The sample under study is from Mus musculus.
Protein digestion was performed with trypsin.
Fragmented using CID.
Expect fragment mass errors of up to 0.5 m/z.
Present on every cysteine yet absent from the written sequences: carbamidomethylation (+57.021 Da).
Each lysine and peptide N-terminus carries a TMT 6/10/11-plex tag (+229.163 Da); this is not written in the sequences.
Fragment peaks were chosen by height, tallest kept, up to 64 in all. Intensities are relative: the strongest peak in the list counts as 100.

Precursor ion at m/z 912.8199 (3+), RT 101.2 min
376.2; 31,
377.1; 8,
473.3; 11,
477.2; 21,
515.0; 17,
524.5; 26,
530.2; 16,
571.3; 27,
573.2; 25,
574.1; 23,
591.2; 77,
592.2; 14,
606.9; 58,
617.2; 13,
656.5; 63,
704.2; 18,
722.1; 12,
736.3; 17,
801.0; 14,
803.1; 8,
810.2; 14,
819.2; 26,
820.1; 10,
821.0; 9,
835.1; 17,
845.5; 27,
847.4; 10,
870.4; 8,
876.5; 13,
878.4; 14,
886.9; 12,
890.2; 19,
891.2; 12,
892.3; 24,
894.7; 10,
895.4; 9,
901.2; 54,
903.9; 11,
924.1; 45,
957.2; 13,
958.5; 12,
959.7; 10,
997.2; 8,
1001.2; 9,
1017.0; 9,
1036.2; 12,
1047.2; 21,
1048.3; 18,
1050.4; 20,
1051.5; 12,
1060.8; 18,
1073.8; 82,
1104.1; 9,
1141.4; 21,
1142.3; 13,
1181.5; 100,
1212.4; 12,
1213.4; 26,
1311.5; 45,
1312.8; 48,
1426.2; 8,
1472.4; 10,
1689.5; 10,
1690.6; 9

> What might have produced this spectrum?
#1 QEPLLFALAVCSQCADINTK: 0.99

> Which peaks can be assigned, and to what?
{"y1": 376.2, "y2": 477.2, "y3": 591.2, "y4": 704.2, "y5": 819.2, "y7": 1050.4, "b5": 810.2, "b6": 957.2, "b8": 1141.4, "b9": 1212.4, "b9 2+": 606.9, "b10": 1311.5, "b10 2+": 656.5, "b11 2+": 736.3, "b14 2+": 924.1, "b16 2+": 1017.0, "b17 2+": 1073.8, "b19 2+": 1181.5, "y3-H2O": 573.2, "y6 or y14 2+": 890.2, "y1 isotope": 377.1, "y3 isotope": 592.2, "y5 isotope": 820.1, "y7 isotope": 1051.5, "b8 isotope": 1142.3}

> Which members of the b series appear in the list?
b5, b6, b8, b9, b10, b11, b14, b16, b17 and b19.

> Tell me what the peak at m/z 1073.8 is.
m/z 1073.8 = b17 2+; the first 17 residues (QEPLLFALAVCSQCADI), charge 2+.